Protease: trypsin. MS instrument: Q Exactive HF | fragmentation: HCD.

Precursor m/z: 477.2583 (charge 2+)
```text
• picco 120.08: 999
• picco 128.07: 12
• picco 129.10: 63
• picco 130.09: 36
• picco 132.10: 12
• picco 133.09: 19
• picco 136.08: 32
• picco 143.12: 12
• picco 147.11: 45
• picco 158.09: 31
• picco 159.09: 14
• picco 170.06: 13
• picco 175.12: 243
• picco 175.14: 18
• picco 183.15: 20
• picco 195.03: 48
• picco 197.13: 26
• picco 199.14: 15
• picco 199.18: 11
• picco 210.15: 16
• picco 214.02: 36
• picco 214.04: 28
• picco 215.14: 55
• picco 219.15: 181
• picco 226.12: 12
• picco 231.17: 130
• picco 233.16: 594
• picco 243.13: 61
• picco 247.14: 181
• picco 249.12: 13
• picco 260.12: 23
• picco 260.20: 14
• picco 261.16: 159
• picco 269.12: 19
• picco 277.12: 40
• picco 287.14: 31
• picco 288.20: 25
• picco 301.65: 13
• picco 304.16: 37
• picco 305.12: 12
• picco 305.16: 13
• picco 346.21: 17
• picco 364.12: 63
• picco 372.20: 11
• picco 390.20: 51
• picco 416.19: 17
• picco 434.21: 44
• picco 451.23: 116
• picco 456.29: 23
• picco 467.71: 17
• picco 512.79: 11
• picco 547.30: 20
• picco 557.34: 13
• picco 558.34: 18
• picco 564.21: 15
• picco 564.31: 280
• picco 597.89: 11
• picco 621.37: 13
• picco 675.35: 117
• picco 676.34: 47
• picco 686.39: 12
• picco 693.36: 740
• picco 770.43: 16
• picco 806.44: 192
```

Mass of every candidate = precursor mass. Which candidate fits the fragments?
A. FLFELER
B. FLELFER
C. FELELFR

Option B.

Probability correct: 99%
Annotated peaks: 175.12 is y1 +R, 304.16 is y2 +E, 451.23 is y3 +F, 564.31 is y4 +L, 693.36 is y5 +E, 806.44 is y6 +L, 261.16 is b2 +FL, 390.20 is b3 +E, 158.09 is y1-NH3, 287.14 is y2-NH3, 434.21 is y3-NH3, 675.35 is y5-H2O, 372.20 is b3-H2O, 233.16 is a2, 215.14 is int LE-CO, 243.13 is int LE, 249.12 is int FE-CO, 277.12 is int FE, 120.08 is imm F